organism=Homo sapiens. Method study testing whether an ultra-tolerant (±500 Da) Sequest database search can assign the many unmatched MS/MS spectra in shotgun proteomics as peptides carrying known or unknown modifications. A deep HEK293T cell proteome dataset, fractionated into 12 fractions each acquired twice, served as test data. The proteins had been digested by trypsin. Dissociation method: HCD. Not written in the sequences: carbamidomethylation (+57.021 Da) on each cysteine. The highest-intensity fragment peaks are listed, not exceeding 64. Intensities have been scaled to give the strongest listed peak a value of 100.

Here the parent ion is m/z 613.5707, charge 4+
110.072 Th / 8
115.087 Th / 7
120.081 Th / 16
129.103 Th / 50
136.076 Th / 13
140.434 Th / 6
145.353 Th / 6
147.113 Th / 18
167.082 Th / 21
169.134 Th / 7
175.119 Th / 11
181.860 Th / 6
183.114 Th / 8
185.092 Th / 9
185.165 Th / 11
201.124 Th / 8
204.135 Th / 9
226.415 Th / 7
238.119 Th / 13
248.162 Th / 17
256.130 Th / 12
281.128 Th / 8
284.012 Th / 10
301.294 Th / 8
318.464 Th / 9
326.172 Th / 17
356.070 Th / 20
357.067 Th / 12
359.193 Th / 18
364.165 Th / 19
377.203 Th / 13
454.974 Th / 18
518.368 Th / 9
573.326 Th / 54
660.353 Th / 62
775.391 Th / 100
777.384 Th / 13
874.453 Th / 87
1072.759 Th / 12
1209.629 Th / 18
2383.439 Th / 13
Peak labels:
mz,ion
147.113,y1+
248.162,y2+
377.203,y3+
573.326,y5+
660.353,y6+
775.391,y7+
874.453,y8+
129.103,y1-H2O+
359.193,y3-H2O+
167.082,int PS-H2O
183.114,int IS-H2O
185.092,int PS
201.124,int IS
238.119,int PSA-H2O
256.130,int PSA
326.172,int PVE
110.072,imm. H
Sequences that fit: {"KVQCISHEINPSAIVDSPVETK": "fairly high"}
Modifications: only the fixed ones | Mass error: +2.5 ppm